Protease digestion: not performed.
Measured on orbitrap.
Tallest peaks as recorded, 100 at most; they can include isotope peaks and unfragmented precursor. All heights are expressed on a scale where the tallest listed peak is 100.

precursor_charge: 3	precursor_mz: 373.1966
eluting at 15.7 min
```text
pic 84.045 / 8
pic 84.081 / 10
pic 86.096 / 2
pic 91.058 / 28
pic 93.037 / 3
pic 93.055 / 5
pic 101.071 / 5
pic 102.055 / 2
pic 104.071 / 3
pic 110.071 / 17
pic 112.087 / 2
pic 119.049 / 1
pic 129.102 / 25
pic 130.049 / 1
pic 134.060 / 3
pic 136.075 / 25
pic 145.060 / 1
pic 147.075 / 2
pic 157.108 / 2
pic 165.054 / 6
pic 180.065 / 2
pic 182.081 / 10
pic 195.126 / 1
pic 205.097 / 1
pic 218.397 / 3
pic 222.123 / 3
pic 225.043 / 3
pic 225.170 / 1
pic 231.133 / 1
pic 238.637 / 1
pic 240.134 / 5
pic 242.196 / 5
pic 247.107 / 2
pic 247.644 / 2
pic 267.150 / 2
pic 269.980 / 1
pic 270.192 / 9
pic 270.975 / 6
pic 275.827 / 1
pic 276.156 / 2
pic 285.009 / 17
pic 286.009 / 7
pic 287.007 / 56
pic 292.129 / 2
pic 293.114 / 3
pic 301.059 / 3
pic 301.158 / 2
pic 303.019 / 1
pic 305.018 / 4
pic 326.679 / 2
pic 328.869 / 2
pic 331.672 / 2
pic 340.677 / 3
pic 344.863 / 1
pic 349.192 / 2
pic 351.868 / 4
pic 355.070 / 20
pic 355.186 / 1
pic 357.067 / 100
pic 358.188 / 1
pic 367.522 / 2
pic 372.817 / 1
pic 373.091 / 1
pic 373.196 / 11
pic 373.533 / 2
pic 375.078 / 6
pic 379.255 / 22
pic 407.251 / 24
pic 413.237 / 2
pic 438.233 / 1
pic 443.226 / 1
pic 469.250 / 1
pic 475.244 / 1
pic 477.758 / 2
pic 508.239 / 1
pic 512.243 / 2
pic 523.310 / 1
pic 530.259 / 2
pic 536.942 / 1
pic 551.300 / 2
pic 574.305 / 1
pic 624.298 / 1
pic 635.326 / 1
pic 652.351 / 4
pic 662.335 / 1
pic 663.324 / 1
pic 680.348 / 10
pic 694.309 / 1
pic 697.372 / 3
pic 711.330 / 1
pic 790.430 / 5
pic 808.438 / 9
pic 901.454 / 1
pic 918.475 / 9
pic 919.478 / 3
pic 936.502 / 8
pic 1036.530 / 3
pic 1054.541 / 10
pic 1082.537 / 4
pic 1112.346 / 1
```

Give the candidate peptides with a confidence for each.
1. RIHSGEKQY (high)

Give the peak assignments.
182.081,y1
438.233,y3
624.298,y5
711.330,y6
270.192,b2
407.251,b3
247.644,b4^2+
551.300,b5
276.156,b5^2+
680.348,b6
340.677,b6^2+
808.438,b7
936.502,b8
292.129,y2-H2O
293.114,y2-NH3
694.309,y6-NH3
195.126,b3-H2O^2+
238.637,b4-H2O^2+
267.150,b5-H2O^2+
662.335,b6-H2O
663.324,b6-NH3
331.672,b6-H2O^2+
790.430,b7-H2O
242.196,a2
379.255,a3
523.310,a5
652.351,a6
367.522,parent-NH3^3+
373.196,parent^3+
443.226,int(GEKQ)
84.045,imm E-H2O
84.081,imm K-NH3
86.096,imm L/I
101.071,imm Q
102.055,imm E
110.071,imm H
112.087,imm R-NH3
136.075,imm Y
373.533,parent^3+ isotope

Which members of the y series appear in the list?
y1, y3, y5 and y6.